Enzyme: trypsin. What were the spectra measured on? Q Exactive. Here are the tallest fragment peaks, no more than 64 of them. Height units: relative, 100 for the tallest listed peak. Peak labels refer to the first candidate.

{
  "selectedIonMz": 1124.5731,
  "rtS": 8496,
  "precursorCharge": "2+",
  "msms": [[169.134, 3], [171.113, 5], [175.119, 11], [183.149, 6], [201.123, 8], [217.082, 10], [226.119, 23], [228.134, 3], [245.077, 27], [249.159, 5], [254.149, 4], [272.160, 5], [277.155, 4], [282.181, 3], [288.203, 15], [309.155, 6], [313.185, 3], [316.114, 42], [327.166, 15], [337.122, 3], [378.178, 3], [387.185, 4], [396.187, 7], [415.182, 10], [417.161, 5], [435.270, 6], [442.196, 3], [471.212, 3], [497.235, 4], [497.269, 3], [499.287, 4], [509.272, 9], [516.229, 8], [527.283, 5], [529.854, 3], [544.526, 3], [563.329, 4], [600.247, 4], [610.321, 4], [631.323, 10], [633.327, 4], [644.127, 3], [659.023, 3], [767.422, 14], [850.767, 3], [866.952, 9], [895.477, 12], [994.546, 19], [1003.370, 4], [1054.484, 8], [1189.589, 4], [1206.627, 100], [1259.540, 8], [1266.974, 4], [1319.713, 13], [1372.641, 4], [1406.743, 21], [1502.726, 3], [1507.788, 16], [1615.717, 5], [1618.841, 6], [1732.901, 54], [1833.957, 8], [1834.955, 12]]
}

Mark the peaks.
1206.627	y10
1732.901	y15
316.114	b3
245.077	b2
226.119	int PQ
1406.743	y12
994.546	y8
1507.788	y13
327.166	int TPQ
288.203	y2
767.422	y6
1319.713	y11
895.477	y7
1834.955	y16 iso1
175.119	y1
415.182	b4
217.082	a2
866.952	y15++
516.229	b5
201.123	int VT
1833.957	y16
309.155	int TPQ-H2O
435.270	y3
171.113	int AV
527.283	int PQTSL
272.160	int AVT
1189.589	y10-NH3
254.149	int AVT-H2O
497.235	int PDVQG
387.185	a4
563.329	y4
228.134	int VQ

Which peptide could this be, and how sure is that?
DEAVTPQTSLPDVQGFQFLR
How sure: probable

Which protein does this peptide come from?
Si:dkey-267n13.1 (zgc:110239, A0A671UJQ7), residues 110 to 129.